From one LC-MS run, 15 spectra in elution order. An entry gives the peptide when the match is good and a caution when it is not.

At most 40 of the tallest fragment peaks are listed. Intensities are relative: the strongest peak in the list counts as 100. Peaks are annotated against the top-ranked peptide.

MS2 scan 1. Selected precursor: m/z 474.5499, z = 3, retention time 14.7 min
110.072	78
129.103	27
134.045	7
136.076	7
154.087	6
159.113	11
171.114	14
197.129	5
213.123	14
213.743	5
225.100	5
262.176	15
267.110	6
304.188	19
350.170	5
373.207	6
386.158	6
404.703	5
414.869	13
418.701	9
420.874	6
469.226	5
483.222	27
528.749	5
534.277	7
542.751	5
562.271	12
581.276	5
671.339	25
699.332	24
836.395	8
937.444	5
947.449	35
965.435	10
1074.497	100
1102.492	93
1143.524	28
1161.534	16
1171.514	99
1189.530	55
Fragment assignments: [(1074.497, "a9+"), (1171.514, "b10-H2O+"), (1102.492, "b9+"), (110.072, "imm H"), (1189.530, "b10+"), (483.222, "b8++"), (671.339, "a6+"), (699.332, "b6+"), (1161.534, "a10+"), (562.271, "b5+"), (965.435, "b8+"), (418.701, "b7++"), (836.395, "b7+"), (134.045, "y1+"), (534.277, "a5+"), (136.076, "imm Y"), (267.110, "int. HE"), (937.444, "a8+"), (225.100, "int. HS"), (542.751, "b9-H2O++"), (350.170, "b6++")]
Peptide call: GRQGYHHEHSVD (probable)
Formula: C59H84N22O20; Cleavages seen: 7 of 11

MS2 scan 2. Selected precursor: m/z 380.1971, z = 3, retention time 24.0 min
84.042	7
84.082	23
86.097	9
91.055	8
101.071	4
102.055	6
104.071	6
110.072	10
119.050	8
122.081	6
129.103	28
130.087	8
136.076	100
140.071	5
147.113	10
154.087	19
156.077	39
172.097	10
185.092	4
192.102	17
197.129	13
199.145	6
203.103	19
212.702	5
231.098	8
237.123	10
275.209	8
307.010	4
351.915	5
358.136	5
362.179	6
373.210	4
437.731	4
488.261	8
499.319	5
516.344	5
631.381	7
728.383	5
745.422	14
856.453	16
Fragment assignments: [(136.076, "imm Y"), (84.082, "imm K-NH3"), (856.453, "y8-H2O+"), (745.422, "y7+"), (237.123, "a2+"), (86.097, "imm L/I"), (488.261, "y9++"), (631.381, "y6+"), (102.055, "imm E"), (728.383, "y7-NH3+"), (101.071, "imm Q"), (437.731, "y8++"), (373.210, "y7++")]
Peptide call: YTENGQVKSI (likely)

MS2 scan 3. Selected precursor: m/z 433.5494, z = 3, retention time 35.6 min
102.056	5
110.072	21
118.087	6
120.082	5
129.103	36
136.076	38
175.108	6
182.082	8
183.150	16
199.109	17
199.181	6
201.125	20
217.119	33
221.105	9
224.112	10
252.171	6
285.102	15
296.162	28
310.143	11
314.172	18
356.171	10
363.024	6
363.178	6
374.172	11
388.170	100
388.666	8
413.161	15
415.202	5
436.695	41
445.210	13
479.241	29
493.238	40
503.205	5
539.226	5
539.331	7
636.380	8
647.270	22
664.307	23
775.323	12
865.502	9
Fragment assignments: [(388.170, "b6++"), (436.695, "b7++"), (493.238, "b8++"), (217.119, "y2+"), (296.162, "y3-H2O+"), (647.270, "b5+"), (110.072, "imm H"), (314.172, "y3+"), (199.109, "y2-H2O+"), (413.161, "b3+"), (285.102, "b2+"), (221.105, "b2-CH4SO+"), (363.178, "int. HQP"), (102.056, "y1-H2O+")]
Peptide call: M(ox)HQPHQPLPPT (confident)
Formula: C57H87N17O16S; Cleavages seen: 7 of 10

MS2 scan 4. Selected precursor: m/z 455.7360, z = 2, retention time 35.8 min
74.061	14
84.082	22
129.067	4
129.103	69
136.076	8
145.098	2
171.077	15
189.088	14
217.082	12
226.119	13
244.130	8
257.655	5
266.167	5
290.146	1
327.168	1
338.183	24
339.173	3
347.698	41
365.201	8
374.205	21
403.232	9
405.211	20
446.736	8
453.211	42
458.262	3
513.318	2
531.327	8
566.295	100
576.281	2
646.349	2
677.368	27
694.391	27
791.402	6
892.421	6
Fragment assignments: none
Peptide call: none found

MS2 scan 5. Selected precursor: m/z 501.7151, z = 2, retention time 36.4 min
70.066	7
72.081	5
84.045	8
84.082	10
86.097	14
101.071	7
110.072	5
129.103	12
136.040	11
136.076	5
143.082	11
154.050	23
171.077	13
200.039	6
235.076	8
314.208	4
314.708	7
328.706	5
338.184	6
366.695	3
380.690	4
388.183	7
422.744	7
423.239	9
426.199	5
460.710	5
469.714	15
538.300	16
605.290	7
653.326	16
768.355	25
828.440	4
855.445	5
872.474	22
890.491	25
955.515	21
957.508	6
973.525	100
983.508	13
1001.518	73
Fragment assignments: [(768.355, "y6+"), (538.300, "y4+"), (653.326, "y5+"), (469.714, "precursor-CH4SO++"), (171.077, "b2-CH4SO+"), (235.076, "b2+"), (338.184, "y2+"), (72.081, "imm V"), (136.076, "imm Y")]
Peptide call: SM(ox)DDTVRY (probable)
Formula: C40H63N11O17S; Cleavages seen: 4 of 7

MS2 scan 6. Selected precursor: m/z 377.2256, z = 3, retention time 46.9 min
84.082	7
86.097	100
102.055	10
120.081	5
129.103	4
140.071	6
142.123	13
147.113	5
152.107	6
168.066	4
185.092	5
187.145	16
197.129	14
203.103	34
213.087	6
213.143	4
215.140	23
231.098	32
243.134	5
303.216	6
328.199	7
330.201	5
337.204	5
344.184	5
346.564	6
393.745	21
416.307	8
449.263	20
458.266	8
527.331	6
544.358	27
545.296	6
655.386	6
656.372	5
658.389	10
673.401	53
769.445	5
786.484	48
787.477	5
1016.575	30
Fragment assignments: [(86.097, "imm L/I"), (673.401, "y5+"), (786.484, "y6+"), (203.103, "int. TE-CO"), (231.098, "int. TE"), (1016.575, "y8+"), (544.358, "y4+"), (215.140, "b2+"), (393.745, "y6++"), (449.263, "y7-H2O++"), (187.145, "a2+"), (197.129, "b2-H2O+"), (102.055, "imm E"), (458.266, "y7++"), (328.199, "y5-H2O++"), (84.082, "imm K-NH3"), (303.216, "y2+"), (655.386, "y5-H2O+"), (213.087, "int. TE-H2O"), (527.331, "y4-NH3+"), (337.204, "y5++"), (243.134, "int. EL"), (656.372, "y5-NH3+"), (147.113, "y1+"), (344.184, "b3+"), (129.103, "y1-H2O+")]
Peptide call: LTELEQLRK (probable)
Formula: C49H88N14O16; Cleavages seen: 7 of 8

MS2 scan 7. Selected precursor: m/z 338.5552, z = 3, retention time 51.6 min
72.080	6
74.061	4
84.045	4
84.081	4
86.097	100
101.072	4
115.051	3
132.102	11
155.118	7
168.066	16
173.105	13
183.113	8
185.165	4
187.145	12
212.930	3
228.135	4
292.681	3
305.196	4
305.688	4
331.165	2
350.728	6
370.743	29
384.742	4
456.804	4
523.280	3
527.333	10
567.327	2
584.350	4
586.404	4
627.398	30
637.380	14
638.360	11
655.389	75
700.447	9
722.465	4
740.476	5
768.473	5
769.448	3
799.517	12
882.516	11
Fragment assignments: [(86.097, "imm L/I"), (799.517, "y7+"), (187.145, "a2+"), (132.102, "y1+"), (700.447, "y6+"), (350.728, "y6++"), (72.080, "imm V"), (74.061, "a1+"), (84.081, "imm K-NH3"), (456.804, "y8++"), (586.404, "y5+")]
Peptide call: TLVNKRIGL (probable)
Formula: C45H84N14O12; Cleavages seen: 5 of 8

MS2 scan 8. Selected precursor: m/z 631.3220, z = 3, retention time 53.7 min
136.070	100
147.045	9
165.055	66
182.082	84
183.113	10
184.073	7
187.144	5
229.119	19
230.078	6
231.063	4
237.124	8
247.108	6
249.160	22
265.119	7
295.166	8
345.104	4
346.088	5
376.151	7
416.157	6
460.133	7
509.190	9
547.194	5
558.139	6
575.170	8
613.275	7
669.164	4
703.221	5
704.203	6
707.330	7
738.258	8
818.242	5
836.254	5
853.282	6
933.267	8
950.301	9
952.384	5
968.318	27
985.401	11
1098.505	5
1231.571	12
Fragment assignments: none
Peptide call: not identified

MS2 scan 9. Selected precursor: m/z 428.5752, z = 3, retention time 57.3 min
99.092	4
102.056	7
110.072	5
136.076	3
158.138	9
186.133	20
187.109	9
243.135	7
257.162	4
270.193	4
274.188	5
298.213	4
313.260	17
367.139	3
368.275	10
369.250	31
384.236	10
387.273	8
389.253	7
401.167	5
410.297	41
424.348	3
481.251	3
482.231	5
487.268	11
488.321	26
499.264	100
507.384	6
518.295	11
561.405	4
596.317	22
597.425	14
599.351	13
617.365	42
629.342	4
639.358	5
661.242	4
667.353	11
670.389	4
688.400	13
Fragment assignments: none
Peptide call: none found

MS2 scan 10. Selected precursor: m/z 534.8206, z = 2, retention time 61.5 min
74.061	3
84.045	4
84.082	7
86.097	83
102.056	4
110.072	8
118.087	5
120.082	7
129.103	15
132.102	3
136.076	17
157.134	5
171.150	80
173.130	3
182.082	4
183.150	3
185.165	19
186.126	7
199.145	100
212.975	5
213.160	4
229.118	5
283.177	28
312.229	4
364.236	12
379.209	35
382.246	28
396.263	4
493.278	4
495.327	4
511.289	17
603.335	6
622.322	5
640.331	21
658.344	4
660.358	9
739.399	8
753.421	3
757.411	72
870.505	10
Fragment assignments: [(199.145, "b2+"), (86.097, "imm L/I"), (171.150, "a2+"), (757.411, "y7+"), (379.209, "y7++"), (283.177, "int. PGK"), (382.246, "int. PGKV"), (640.331, "int. PGKVEE"), (185.165, "int. VI-CO"), (511.289, "int. PGKVE"), (660.358, "y6+"), (739.399, "y7-H2O+"), (84.082, "imm K-NH3"), (186.126, "int. GK"), (603.335, "y5+"), (229.118, "y2-H2O+"), (118.087, "y1+"), (84.045, "imm E-H2O"), (213.160, "int. VI"), (312.229, "b3+"), (396.263, "int. IPGK"), (102.056, "imm E")]
Peptide call: VVIPGKVEEV (probable)
Formula: C49H85N11O15; Cleavages seen: 5 of 9

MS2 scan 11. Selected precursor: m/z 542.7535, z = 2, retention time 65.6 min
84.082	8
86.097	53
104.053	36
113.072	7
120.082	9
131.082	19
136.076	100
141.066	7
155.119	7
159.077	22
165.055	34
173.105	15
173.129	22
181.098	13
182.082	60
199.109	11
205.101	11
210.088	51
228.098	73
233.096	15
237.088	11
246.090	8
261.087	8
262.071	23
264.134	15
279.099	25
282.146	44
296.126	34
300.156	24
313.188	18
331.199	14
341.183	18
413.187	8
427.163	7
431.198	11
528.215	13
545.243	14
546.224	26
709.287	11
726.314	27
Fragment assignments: [(136.076, "imm Y"), (228.098, "b3-H2O+"), (182.082, "y1+"), (86.097, "imm L/I"), (282.146, "int. PTT-H2O"), (104.053, "imm M"), (296.126, "y2+"), (726.314, "y6+"), (279.099, "y2-NH3+"), (300.156, "int. PTT"), (159.077, "b2+"), (131.082, "a2+"), (341.183, "b4-H2O+"), (233.096, "int. TM"), (545.243, "int. PTTMN"), (528.215, "y4+"), (181.098, "int. PT-H2O"), (431.198, "int. PTTM"), (199.109, "int. PT"), (709.287, "y6-NH3+"), (205.101, "int. TM-CO"), (246.090, "int. MN"), (427.163, "y3+"), (141.066, "b2-H2O+")]
Peptide call: ASSLPTTMNY (confident)
Formula: C46H73N11O17S; Cleavages seen: 6 of 9

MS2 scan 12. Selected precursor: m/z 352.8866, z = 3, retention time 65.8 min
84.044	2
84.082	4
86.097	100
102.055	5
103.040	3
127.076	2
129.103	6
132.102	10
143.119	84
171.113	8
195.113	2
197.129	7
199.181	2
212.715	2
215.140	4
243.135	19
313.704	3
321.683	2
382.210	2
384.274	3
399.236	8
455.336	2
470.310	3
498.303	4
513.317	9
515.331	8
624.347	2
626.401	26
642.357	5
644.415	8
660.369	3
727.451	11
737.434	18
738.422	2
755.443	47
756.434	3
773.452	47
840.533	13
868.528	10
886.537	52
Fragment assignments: [(86.097, "imm L/I"), (143.119, "a2+"), (886.537, "y7+"), (773.452, "y6+"), (755.443, "y6-H2O+"), (626.401, "y5-H2O+"), (243.135, "y2-H2O+"), (132.102, "y1+"), (868.528, "y7-H2O+"), (513.317, "int. ERVK"), (171.113, "b2+"), (399.236, "int. LER"), (644.415, "y5+"), (102.055, "imm E"), (84.082, "imm K-NH3"), (498.303, "int. LERV"), (313.704, "y5-H2O++"), (756.434, "y6-NH3+"), (384.274, "int. RVK"), (84.044, "imm E-H2O")]
Peptide call: GLLERVKEL (probable)
Formula: C47H85N13O14; Cleavages seen: 4 of 8

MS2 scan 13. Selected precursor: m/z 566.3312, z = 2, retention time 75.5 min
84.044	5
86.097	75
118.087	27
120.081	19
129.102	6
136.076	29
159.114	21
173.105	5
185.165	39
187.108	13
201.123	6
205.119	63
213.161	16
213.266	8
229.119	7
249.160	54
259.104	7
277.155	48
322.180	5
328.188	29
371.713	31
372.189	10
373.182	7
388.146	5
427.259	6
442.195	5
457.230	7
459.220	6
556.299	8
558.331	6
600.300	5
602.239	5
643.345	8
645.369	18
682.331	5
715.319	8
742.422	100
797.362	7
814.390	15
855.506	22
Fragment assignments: [(742.422, "y7+"), (86.097, "imm L/I"), (249.160, "a2+"), (277.155, "b2+"), (371.713, "y7++"), (136.076, "imm Y"), (328.188, "y3-NH3+"), (118.087, "y1+"), (855.506, "y8+"), (645.369, "y6+")]
Peptide call: YLLPSGRINV (probable)
Formula: C52H86N14O14; Cleavages seen: 4 of 9

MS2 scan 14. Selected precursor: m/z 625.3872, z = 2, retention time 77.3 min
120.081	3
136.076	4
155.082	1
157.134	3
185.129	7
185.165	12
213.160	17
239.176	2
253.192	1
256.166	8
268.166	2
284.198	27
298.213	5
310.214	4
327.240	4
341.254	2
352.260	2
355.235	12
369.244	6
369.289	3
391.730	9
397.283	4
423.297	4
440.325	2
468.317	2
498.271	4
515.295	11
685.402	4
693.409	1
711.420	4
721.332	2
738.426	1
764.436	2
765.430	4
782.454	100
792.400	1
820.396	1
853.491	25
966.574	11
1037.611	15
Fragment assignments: [(782.454, "y8+"), (284.198, "b3+"), (853.491, "y9+"), (213.160, "b2+"), (1037.611, "y11+"), (185.165, "a2+"), (966.574, "y10+"), (515.295, "y5+"), (391.730, "y8++"), (256.166, "int. ALA"), (185.129, "int. LA"), (298.213, "int. LAL"), (765.430, "y8-NH3+"), (685.402, "y7+"), (397.283, "b4+"), (498.271, "y5-NH3+"), (157.134, "int. LA-CO"), (369.289, "a4+"), (440.325, "a5+"), (268.166, "int. PGL"), (468.317, "b5+"), (764.436, "y8-H2O+"), (155.082, "int. PG")]
Peptide call: VLALAPGLPTARA (confident)
Formula: C57H100N16O15; Cleavages seen: 6 of 12

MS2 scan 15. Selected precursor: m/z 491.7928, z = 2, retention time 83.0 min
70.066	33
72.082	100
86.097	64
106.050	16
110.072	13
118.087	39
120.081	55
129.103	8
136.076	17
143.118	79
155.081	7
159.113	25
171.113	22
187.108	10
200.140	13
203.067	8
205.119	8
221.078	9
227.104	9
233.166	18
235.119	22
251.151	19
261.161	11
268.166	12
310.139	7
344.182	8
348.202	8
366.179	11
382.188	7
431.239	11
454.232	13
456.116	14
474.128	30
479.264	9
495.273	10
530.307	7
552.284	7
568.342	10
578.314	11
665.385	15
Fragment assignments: [(72.082, "imm V"), (143.118, "a2+"), (86.097, "imm L/I"), (120.081, "imm F"), (118.087, "y1+"), (70.066, "imm P"), (171.113, "b2+"), (235.119, "int. PH"), (251.151, "int. HL"), (665.385, "b6+"), (110.072, "imm H"), (568.342, "y5+"), (495.273, "int. FPHL"), (348.202, "int. PHL"), (382.188, "int. FPH"), (552.284, "b5+")]
Peptide call: AVFPHLTVV (possible); alternatively LFGHPLLVS (unlikely)
Another sequence also explains some of the peaks.

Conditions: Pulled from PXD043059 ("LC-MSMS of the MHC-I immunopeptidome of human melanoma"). Sample from Homo sapiens. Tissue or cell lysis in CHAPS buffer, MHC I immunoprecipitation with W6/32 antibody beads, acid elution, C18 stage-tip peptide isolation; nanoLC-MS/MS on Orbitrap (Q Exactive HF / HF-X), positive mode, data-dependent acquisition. Sample details: extract: MHC class I immunoprecipitated peptides. Digestion enzyme: none used.